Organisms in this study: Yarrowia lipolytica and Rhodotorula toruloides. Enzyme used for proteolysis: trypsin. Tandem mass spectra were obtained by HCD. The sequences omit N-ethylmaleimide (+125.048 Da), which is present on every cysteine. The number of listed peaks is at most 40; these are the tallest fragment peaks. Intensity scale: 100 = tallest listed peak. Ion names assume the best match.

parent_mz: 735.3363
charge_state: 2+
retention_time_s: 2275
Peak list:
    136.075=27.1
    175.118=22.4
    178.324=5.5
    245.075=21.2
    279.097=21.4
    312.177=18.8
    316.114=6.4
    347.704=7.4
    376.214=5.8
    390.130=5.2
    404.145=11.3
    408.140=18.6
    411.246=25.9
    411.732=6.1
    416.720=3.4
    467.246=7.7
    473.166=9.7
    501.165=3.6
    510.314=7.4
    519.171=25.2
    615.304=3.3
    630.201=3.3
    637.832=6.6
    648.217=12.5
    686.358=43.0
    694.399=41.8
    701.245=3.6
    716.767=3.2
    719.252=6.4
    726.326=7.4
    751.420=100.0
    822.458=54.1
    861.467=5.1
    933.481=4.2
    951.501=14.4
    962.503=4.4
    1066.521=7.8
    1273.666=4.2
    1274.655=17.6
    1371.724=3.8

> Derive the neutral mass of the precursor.
It is 1468.658 Da, since (m/z − 1.00728) × 2 gives that value.

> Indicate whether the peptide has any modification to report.
Yes. What should be reported: cyclisation to pyroglutamate on the N-terminus.

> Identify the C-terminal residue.
Arginine (R).

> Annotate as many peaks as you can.
y1 +R: 175.118
y2 +H: 312.177
y3 +V: 411.246
y4 +V: 510.314
y6 +PS: 694.399
y6²⁺: 347.704
y7 +G: 751.420
y7²⁺: 376.214
y8 +A: 822.458
y8²⁺: 411.732
y9 +E: 951.501
y10 +D: 1066.521
y11²⁺ +Y: 615.304
b3 +(-17.03)-QEY: 404.145
b4 +D: 519.171
b5 +E: 648.217
b6 +A: 719.252
y9-H2O: 933.481
y9-H2O²⁺: 467.246
b4-H2O: 501.165
b5-H2O: 630.201
b6-H2O: 701.245
parent-H2O²⁺: 726.326
DE internal: 245.075
YD internal: 279.097
DEA internal: 316.114
EYD-H2O internal: 390.130
EYD internal: 408.140
imm(Y): 136.075

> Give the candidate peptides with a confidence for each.
  (-17.03)-QEYDEAGPSVVHR	99%